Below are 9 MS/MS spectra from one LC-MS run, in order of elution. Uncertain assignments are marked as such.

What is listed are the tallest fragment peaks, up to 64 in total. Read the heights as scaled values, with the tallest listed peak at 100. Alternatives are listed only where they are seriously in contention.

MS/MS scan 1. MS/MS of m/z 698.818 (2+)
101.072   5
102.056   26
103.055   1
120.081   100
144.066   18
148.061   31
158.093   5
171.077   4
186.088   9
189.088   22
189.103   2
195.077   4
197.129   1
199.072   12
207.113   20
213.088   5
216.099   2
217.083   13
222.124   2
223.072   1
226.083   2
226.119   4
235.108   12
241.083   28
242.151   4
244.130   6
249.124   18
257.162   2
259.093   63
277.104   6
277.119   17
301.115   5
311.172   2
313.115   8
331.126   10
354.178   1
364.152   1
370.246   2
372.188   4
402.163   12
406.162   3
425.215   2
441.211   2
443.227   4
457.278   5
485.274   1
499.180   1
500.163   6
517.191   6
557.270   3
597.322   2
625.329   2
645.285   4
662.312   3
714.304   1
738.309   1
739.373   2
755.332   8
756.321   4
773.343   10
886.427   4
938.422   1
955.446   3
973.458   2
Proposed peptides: unidentified

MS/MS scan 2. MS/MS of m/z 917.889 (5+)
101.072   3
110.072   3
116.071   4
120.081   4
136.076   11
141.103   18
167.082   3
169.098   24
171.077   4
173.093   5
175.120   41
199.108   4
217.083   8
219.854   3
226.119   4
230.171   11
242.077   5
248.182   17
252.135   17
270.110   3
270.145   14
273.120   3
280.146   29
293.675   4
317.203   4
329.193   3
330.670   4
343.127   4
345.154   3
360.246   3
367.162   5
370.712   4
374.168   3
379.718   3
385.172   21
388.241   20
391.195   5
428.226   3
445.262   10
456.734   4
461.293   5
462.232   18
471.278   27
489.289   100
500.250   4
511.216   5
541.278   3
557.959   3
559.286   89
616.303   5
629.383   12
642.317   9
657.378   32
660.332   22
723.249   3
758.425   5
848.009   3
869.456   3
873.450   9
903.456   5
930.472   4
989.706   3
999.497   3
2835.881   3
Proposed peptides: unknown

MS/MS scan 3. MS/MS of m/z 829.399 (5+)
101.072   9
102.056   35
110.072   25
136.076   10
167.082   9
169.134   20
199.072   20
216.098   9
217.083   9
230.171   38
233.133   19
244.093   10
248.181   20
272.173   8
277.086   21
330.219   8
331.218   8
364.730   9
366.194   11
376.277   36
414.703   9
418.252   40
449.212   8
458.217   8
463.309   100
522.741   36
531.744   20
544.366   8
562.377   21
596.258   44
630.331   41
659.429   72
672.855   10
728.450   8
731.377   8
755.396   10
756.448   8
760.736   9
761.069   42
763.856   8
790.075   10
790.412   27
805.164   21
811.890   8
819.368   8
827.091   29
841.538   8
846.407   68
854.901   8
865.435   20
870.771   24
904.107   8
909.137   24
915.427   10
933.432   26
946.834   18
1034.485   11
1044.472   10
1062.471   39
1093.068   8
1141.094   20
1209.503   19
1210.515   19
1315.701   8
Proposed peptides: {"(+229.16)-TSPDTDSEM(+15.99)LIDQSPSDDK(+229.16)GHTEENLS(+79.97)PVSK(+229.16)": "probable"}
Mods: a TMT 6/10/11-plex tag on the N-terminus, oxidation on M9, a TMT 6/10/11-plex tag on K19, phosphorylation on S27 and a TMT 6/10/11-plex tag on K31
Theoretical neutral mass: 4141.9495 Da
From protein: Soluble lamin-associated protein of 75 kDa (Fam169a, Q5XG69)
Protein's organism: Mus musculus
Residues whose order the peaks leave open: P3-D4, L10-S27
Fragment annotation:
y2 463.309
y4 659.429
b6 846.407
b4 630.331
b2 418.252
b8 1062.471
intact tag 230.171
y1 376.277
imm(E) 102.056
b7 933.432
imm(H) 110.072
y3 562.377
internal EM(+15.99) 277.086
internal DT-H2O 199.072
b9 M+1 1210.515
b9 1209.503
a8 1034.485
b7-H2O 915.427
internal DQ 244.093
b8-H2O 1044.472
internal QS 216.098
y5-H3PO4++ 364.730
internal DT 217.083
imm(Q) 101.072
b5 731.377
y4++ 330.219
y3-H2O 544.366
y6-H3PO4 841.538
b1 331.218
y5-H3PO4 728.450

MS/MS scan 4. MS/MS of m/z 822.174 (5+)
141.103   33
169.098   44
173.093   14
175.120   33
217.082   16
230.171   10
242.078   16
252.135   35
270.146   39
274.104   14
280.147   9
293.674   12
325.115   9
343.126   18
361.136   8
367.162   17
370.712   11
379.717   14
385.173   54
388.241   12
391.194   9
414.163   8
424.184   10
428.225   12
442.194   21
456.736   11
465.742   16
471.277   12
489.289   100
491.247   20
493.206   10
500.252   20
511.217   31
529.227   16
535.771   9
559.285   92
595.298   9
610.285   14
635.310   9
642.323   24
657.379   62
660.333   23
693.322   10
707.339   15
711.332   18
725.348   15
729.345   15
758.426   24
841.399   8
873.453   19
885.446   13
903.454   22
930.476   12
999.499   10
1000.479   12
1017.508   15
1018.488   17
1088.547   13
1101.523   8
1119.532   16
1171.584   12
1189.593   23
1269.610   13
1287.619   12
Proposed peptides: {"(+229.16)-SATPATDGSATPATDGSVT(+79.97)PATDGSIT(+79.97)PATDGSVTPATDR": "outside chance", "(+229.16)-SATPATDGSATPATDGSVTPATDGSIT(+79.97)PAT(+79.97)DGSVTPATDR": "outside chance", "(+229.16)-SATPATDGSATPATDGSVT(+79.97)PATDGSITPAT(+79.97)DGSVTPATDR": "outside chance", "(+229.16)-SATPATDGSATPATDGS(+79.97)VTPATDGSIT(+79.97)PATDGSVTPATDR": "outside chance"}
Localization is not certain.
Fragment annotation under the best match:
b3 489.289
y5 559.285
b5 657.379
internal PATD 385.173
internal PA 169.098
internal ATP 270.146
internal ATP-H2O 252.135
internal PA-CO 141.103
y1 175.120
y6-H2O 642.323
b6 758.426
b11 1189.593
y6 660.333
y9 903.454
internal PATDG 442.194
b7 873.453
y10 1018.488
y11 1119.532
internal PATDGS 529.227
internal TD 217.082
b9 1017.508
internal AT 173.093
internal TDG 274.104
b10 1088.547
y9-H2O 885.446
y13-H2O 1269.610
b2 388.241
b3-H2O 471.277
y10-H2O 1000.479
b8 930.476
y13 1287.619
b11-H2O 1171.584
b9-H2O 999.499
intact tag 230.171
y13-H2O++ 635.310
y3 391.194
y5++ 280.147
internal TDGS 361.136
y11-H2O 1101.523

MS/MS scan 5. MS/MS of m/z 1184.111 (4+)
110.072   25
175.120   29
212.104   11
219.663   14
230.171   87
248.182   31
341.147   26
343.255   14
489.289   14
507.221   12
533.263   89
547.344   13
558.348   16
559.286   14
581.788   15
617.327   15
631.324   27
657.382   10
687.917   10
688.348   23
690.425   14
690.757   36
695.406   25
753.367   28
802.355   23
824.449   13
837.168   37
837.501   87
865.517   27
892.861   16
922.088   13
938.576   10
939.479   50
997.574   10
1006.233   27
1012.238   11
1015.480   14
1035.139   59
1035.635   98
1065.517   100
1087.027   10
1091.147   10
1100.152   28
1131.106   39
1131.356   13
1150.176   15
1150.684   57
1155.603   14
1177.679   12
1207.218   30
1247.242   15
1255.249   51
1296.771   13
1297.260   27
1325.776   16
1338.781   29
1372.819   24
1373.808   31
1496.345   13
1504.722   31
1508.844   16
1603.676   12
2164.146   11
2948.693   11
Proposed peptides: {"(+229.16)-ITNHEDGS(+79.97)PVNEPNETT(+79.97)PLTEPEK(+229.16)LPLK(+229.16)EENGK(+229.16)": "probable"}
Mods: a TMT 6/10/11-plex tag on the N-terminus, phosphorylation on S8, phosphorylation on T17, a TMT 6/10/11-plex tag on K24, a TMT 6/10/11-plex tag on K28 and a TMT 6/10/11-plex tag on K33
Theoretical neutral mass: 4732.3697 Da
From protein: Neural cell adhesion molecule 2 (Ncam2, O35136)
Protein's organism: Mus musculus
Residues whose order the peaks leave open: T2-N3, G7-T17, P18-L19, T20-E21, P22-E23, K24-L25, P26-E30, N31-K33
Fragment annotation:
b8-H3PO4 1065.517
y12++ M+1 1035.635
b8-H3PO4++ 533.263
y16+++ M+1 837.501
intact tag 230.171
y12++ 1035.139
y16++ 1255.249
b6 939.479
y16+++ 837.168
b12-H3PO4 1504.722
b10-H3PO4++ 631.324
internal NEP 341.147
imm(H) 110.072
b4 695.406
y8 1372.819
b11-H3PO4++ 688.348
b3 558.348
y14++ 1150.176
b9-H3PO4++ 581.788
b1 343.255
y12+++ 690.425
y10++ 922.088
y17-H3PO4++ 1296.771
b5 824.449
y3 547.344
internal PN 212.104
y13-NH3++ 1091.147

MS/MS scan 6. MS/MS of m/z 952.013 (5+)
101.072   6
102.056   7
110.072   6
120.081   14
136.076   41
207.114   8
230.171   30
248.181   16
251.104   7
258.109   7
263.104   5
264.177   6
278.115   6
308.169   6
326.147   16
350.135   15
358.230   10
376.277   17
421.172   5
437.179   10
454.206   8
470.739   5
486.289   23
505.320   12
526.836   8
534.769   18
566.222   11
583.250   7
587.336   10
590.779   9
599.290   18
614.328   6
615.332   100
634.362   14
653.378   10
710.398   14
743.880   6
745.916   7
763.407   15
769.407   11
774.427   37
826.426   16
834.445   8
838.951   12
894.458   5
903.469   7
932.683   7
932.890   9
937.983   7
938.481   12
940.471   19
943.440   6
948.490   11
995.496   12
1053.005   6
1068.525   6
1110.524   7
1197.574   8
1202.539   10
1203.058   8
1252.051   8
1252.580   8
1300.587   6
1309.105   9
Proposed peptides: {"(+229.16)-QQEPGGNQEAS(+79.97)FDYYNVSDDDDS(+79.97)EEGANK(+229.16)NAEEEK(+229.16)": "outside chance", "(+229.16)-QQEPGGNQEASFDYYNVS(+79.97)DDDDS(+79.97)EEGANK(+229.16)NAEEEK(+229.16)": "outside chance", "(+229.16)-QQEPGGNQEASFDY(+79.97)YNVSDDDDS(+79.97)EEGANK(+229.16)NAEEEK(+229.16)": "outside chance", "(+229.16)-QQEPGGNQEASFDYY(+79.97)NVSDDDDS(+79.97)EEGANK(+229.16)NAEEEK(+229.16)": "outside chance"}
Localization is not certain.
From protein: Storkhead-box protein 2 (Stox2, Q499E5)
Protein's organism: Mus musculus
Fragment annotation under the best match:
b3 615.332
imm(Y) 136.076
y10++ 774.427
intact tag 230.171
b2 486.289
b7 940.471
y1 376.277
b6 826.426
internal PGGN 326.147
y4 763.407
imm(F) 120.081
y8++ 710.398
y3 634.362
y2 505.320
y11++ 838.951
y13-H3PO4++ M+1 938.481
y14-H3PO4++ 995.496
y6 948.490
b5 769.407
a3 587.336
y7++ 653.378
b1 358.230
b9 1197.574
internal PGGNQ 454.206
y5 834.445
imm(E) 102.056
y13-H3PO4++ 937.983
y9++ 745.916
y16-H3PO4++ 1110.524
internal PGGNQE 583.250
y12++ 903.469
internal QE 258.109
b8 1068.525
internal YN 278.115
y15-H3PO4++ 1053.005
imm(Q) 101.072
y12-H2O++ 894.458
internal FD 263.104

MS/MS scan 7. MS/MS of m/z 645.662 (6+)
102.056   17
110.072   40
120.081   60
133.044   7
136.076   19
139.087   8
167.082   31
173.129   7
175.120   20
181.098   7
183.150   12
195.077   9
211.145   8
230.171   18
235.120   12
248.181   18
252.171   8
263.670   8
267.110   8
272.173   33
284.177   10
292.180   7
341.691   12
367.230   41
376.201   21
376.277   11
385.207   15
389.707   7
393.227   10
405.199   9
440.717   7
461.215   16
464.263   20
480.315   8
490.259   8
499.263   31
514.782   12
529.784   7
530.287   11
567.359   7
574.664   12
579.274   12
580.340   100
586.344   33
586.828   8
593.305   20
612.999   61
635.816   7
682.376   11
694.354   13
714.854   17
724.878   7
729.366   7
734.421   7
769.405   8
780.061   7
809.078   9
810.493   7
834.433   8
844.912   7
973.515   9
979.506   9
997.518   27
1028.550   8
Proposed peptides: {"(+229.16)-HLSDSLDPPHEPLFAGPDRNPYLLS(+79.97)PTEAFAR": "favoured", "(+229.16)-HLSDSLDPPHEPLFAGPDRNPY(+79.97)LLSPTEAFAR": "outside chance"}
Localization is not certain.
From protein: Disks large-associated protein 4 (Dlgap4, B1AZP2)
Protein's organism: Mus musculus
Fragment annotation under the best match:
imm(F) 120.081
b1 367.230
imm(H) 110.072
b7++ 499.263
b7 997.518
y3-NH3 376.201
y4 464.263
y1 175.120
y5 593.305
imm(Y) 136.076
intact tag 230.171
imm(E) 102.056
internal PPHE 461.215
b5++ 385.207
y6 694.354
b4++ 341.691
internal PL-CO 183.150
internal PH 235.120
b4 682.376
y3 393.227
b3++ 284.177
b7-H2O 979.506
b20+++ 809.078
y9-H3PO4 973.515
internal HE 267.110
b2 480.315
b5 769.405
b13++ 834.433
internal PL 211.145
b7-H2O++ 490.259
b11++ 729.366

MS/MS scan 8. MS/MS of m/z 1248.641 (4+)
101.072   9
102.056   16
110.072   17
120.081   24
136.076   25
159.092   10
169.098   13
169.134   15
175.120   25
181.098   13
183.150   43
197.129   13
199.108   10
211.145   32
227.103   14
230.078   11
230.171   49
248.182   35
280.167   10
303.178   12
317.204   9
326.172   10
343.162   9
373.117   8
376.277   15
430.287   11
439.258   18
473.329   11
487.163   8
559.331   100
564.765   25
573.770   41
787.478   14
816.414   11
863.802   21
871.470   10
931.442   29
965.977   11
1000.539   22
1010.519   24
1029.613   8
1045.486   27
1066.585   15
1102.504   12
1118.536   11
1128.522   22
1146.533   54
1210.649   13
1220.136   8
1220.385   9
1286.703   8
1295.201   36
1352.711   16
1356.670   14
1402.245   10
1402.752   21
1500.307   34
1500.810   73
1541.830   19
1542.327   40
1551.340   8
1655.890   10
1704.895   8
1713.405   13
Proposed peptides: {"(+229.16)-SLEPC(+57.02)DNTPIIDNIT(+79.97)PVVDGISAEK(+229.16)EK(+229.16)YDEEITSLYR": "probable"}
Mods: a TMT 6/10/11-plex tag on the N-terminus, carbamidomethylation on C5, phosphorylation on T15, a TMT 6/10/11-plex tag on K25 and a TMT 6/10/11-plex tag on K27
Theoretical neutral mass: 4990.5019 Da
Residues whose order the peaks leave open: P4-C5, P9-I10, I11-T15, P16-V17, G20-E24, K25-D29, E30-Y36
Fragment annotation:
b3 559.331
y22++ M+1 1500.810
b8 1146.533
intact tag 230.171
internal PI-CO 183.150
y23-H3PO4++ M+1 1542.327
y18++ 1295.201
y22++ 1500.307
internal PI 211.145
b6 931.442
b7 1045.486
y1 175.120
imm(Y) 136.076
y8 1010.519
b8-H2O 1128.522
y22+++ 1000.539
y20++ M+1 1402.752
y18+++ 863.802
y23-H3PO4++ 1541.830
internal PIID 439.258
imm(E) 102.056
y19++ 1352.711
y13++ 1066.585
internal PV-CO 169.134
internal EP 227.103
b10 1356.670
internal PV 197.129
internal TP-H2O 181.098
internal DN 230.078
b5 816.414
b2 430.287
a8 1118.536
y20++ 1402.245
internal TP 199.108
internal IDN 343.162
b1 317.204
internal PC(+57.02)DN 487.163
internal PC(+57.02)D 373.117

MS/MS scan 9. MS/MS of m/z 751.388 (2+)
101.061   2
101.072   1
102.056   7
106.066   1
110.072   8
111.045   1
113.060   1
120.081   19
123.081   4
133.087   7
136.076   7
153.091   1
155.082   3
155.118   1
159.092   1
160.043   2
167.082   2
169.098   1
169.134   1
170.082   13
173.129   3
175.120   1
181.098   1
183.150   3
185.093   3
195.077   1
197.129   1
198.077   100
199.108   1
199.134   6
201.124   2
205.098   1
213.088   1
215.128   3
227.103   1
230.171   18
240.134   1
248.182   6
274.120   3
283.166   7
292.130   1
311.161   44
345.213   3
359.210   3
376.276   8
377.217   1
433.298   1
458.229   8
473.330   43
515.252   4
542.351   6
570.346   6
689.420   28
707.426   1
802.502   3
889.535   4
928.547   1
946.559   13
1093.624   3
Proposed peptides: not identified

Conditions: Sample: Mus musculus. Digestion: trypsin. Fragmentation | HCD.